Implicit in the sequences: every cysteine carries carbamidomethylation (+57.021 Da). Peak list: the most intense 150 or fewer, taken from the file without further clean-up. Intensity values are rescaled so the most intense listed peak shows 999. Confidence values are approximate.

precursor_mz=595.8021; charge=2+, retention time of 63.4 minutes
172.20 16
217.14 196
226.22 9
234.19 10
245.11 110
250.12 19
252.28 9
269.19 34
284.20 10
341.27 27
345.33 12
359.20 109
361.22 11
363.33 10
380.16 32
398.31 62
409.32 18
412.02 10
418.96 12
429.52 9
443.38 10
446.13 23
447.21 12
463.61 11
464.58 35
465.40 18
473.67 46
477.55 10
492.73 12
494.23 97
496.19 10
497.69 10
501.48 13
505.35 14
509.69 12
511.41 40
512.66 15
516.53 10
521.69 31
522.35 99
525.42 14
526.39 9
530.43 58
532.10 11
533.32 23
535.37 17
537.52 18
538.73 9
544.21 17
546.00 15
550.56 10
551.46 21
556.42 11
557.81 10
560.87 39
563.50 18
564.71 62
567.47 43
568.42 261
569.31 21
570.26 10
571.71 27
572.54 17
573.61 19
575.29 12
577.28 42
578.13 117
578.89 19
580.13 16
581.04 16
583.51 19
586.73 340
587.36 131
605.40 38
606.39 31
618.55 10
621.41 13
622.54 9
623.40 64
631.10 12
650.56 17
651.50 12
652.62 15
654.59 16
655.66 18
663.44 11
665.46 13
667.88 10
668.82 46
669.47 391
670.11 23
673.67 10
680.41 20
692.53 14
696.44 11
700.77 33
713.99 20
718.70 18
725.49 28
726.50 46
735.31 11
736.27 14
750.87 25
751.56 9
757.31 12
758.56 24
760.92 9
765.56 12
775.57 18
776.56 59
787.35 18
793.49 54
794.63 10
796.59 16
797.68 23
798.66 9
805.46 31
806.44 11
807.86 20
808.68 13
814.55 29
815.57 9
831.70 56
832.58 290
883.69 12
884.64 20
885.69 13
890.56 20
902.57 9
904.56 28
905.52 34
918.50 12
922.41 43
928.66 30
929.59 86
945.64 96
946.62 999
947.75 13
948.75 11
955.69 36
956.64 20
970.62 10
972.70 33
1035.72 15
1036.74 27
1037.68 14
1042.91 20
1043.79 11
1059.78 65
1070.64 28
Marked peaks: 269.19 (y2) | 398.31 (y3) | 511.41 (y4) | 568.42 (y5) | 669.47 (y6) | 832.58 (y7) | 946.62 (y8) | 1059.78 (y9) | 530.43 (y9²⁺) | 245.11 (b2) | 359.20 (b3) | 522.35 (b4) | 623.40 (b5) | 793.49 (b7) | 551.46 (y5-NH3) | 814.55 (y7-H2O) | 928.66 (y8-H2O) | 929.59 (y8-NH3) | 341.27 (b3-H2O) | 605.40 (b5-H2O) | 776.56 (b7-NH3) | 904.56 (b8-H2O) | 905.52 (b8-NH3) | 217.14 (a2) | 494.23 (a4 or y4-NH3) | 586.73 (parent-H2O²⁺) | 569.31 (y5 iso1) | 794.63 (b7 iso1) | 815.57 (y7-H2O iso1) | 947.75 (y8 iso1)
Peptide candidates:
* MLNYTGLENK[+8.0142] | firm
Mass error: +0.3 ppm
Explained intensity: 60%
Bond coverage: 8 of 9
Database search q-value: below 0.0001
Species: Staphylococcus aureus
Residues the ladder does not order: N9-K10

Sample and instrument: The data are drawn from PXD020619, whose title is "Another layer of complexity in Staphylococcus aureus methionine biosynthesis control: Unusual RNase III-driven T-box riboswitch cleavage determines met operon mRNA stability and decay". Sampled organism(s): Staphylococcus aureus subsp. aureus str. Newman. The proteins underwent trypsin digestion. The data were collected using CID fragmentation. Fragment tolerance: 0.5 m/z.